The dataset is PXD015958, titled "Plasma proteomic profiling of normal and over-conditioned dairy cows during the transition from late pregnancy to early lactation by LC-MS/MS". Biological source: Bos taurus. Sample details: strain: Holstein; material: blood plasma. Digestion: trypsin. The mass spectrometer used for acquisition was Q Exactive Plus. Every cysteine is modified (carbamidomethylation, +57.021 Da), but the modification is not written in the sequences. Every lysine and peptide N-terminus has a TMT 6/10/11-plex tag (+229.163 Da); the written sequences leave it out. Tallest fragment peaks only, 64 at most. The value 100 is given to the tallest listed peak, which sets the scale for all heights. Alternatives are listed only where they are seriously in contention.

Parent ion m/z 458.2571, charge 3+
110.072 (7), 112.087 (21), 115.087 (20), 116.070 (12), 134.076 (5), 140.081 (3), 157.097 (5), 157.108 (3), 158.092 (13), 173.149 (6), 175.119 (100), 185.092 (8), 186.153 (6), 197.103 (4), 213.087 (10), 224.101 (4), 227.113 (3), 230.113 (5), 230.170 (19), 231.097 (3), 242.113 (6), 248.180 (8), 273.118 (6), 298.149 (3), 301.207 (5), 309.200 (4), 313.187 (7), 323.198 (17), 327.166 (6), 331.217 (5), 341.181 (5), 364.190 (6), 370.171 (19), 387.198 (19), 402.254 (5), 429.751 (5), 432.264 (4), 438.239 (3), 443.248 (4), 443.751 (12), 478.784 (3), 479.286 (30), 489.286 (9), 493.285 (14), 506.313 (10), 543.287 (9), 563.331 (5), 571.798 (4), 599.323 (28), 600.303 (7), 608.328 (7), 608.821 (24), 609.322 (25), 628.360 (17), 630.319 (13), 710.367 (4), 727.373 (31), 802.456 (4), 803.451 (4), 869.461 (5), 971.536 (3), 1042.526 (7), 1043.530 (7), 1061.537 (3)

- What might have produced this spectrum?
  ATNRASGVPDR
Match confidence: 99%

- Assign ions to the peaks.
  112.09  imm R-17
157.11  y1-18
158.09  y1-17
175.12  y1
230.17  intact tag
273.12  y2-17
301.21  b1
341.18  internal SGVP
370.17  y3-17
387.20  y3
402.25  b2
543.29  y5
630.32  y6